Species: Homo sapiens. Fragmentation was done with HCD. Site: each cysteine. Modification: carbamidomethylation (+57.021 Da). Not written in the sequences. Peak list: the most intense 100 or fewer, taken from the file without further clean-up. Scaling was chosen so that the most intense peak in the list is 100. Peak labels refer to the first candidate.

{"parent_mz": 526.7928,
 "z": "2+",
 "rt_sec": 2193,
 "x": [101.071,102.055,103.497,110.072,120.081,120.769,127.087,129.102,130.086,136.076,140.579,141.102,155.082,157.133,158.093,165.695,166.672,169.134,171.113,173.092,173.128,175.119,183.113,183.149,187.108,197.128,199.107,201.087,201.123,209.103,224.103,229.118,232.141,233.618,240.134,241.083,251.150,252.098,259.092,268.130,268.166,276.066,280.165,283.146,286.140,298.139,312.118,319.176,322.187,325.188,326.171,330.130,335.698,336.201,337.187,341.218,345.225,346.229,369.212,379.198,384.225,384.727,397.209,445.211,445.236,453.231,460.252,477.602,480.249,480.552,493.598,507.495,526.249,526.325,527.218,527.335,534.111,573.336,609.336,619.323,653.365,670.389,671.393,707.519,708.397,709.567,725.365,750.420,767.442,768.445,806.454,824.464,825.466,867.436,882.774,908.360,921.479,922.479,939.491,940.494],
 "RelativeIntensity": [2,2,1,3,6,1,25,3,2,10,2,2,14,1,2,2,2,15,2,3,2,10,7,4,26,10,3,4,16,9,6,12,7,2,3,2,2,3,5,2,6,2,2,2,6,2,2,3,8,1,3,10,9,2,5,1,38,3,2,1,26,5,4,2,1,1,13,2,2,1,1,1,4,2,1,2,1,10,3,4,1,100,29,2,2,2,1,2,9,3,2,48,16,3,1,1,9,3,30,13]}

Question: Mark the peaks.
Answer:
175.12 y1 +R
232.14 y2 +G
345.23 y3 +I
460.25 y4 +D
573.34 y5 +I
670.39 y6 +P
335.70 y6²⁺
767.44 y7 +P
384.23 y7²⁺
824.46 y8 +G
939.49 y9 +D
229.12 b2 +ID
286.14 b3 +G
480.25 b5 +PP
158.09 y1-NH3
653.37 y6-NH3
750.42 y7-NH3
806.45 y8-H2O
921.48 y9-H2O
268.13 b3-H2O
201.12 a2
127.09 int(GP-CO)
155.08 int(GP)
171.11 int(IG)
326.17 int(PID)
336.20 y6²⁺+i
346.23 y3+i
384.73 y7²⁺+i
671.39 y6+i
768.45 y7+i
825.47 y8+i
922.48 y9-H2O+i
940.49 y9+i

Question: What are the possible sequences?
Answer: IDGPPIDIGR 99%

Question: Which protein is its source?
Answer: Cation-independent mannose-6-phosphate receptor (IGF2R, P11717), residues 1717 to 1726.

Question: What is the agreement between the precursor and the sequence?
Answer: Theoretical m/z 526.7904; mass error +4.6 ppm.

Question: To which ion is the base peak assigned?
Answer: m/z 670.389, ion y6, the last 6 residues (PIDIGR), charge 1+.